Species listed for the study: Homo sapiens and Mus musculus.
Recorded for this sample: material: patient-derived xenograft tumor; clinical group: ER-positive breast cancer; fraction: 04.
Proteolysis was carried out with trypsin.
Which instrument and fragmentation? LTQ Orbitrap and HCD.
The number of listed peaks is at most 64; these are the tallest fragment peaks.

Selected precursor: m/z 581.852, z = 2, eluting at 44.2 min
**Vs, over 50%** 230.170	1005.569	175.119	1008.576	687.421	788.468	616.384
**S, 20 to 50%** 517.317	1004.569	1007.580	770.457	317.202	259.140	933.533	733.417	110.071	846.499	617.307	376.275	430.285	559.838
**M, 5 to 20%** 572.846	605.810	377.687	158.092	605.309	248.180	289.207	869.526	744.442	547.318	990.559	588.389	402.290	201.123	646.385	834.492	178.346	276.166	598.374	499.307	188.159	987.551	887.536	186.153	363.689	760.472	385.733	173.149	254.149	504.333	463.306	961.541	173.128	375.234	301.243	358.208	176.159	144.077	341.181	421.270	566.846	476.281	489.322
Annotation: 158.092 (y1-NH3) | 173.128 (int LS-CO) | 175.119 (y1) | 201.123 (int LS) | 230.170 (whole tag) | 259.140 (y2-NH3) | 276.166 (y2) | 289.207 (a1) | 317.202 (b1) | 358.208 (y3-NH3) | 375.234 (y3) | 402.290 (a2) | 430.285 (b2) | 476.281 (y4) | 489.322 (a3) | 499.307 (b3-H2O) | 517.317 (b3) | 547.318 (y5) | 572.846 (parent-H2O++) | 588.389 (a4) | 598.374 (b4-H2O) | 616.384 (b4) | 646.385 (y6) | 687.421 (b5) | 733.417 (y7) | 760.472 (a6) | 770.457 (b6-H2O) | 788.468 (b6) | 846.499 (y8) | 869.526 (b7-H2O) | 887.536 (b7)
Peptide matches:
1) [+229.1629]-SLSVATVTR 0.99
Modifications: a TMT 6/10/11-plex tag on the N-terminus
Theoretical neutral mass: 1161.6920 Da
Explained intensity: 57%
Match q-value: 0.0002
Protein: Phosphatidylinositol 4-phosphate 3-kinase C2 domain-containing subunit alpha (PIK3C2A, O00443)
Position in protein: 327-335
Taxon: Homo sapiens
Neutral mass: 1161.689 Da